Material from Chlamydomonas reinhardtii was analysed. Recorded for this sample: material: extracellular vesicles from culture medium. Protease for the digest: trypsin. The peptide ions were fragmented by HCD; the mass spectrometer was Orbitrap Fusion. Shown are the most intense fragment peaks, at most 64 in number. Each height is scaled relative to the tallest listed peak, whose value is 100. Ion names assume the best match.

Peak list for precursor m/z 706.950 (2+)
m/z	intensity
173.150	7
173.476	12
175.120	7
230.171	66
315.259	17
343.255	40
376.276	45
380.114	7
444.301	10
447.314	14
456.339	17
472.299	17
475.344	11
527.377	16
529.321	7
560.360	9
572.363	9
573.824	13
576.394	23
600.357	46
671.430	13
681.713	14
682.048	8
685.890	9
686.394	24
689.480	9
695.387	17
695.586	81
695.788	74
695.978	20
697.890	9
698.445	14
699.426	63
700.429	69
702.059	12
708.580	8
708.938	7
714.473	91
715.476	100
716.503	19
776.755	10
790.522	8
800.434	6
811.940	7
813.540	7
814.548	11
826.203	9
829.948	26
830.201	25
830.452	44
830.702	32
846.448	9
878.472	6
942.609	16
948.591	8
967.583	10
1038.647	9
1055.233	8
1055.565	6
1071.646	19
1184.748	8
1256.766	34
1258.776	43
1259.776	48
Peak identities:
mz,ion
376.276,y1
447.314,y2
714.473,y5
813.540,y6
343.255,b1
472.299,b2
529.321,b3
600.357,b4
699.426,b5
315.259,a1
444.301,a2
572.363,a4
671.430,a5
230.171,tag ion
Putative peptide: [TMT6plex]-LEGAVPGLAK[TMT6plex], 0.99
Mods: a TMT 6/10/11-plex tag on the N-terminus and a TMT 6/10/11-plex tag on K10; Chemical formula: C59[13C]8H115N13[15N]2O17; Monoisotopic mass: 1411.8804 Da; Explained intensity: 30%; Source protein: E1 ubiquitin-activating enzyme (CHLRE_09g386400v5, A8J1C1); Protein's organism: Chlamydomonas reinhardtii; Order taken from the database: P6-L8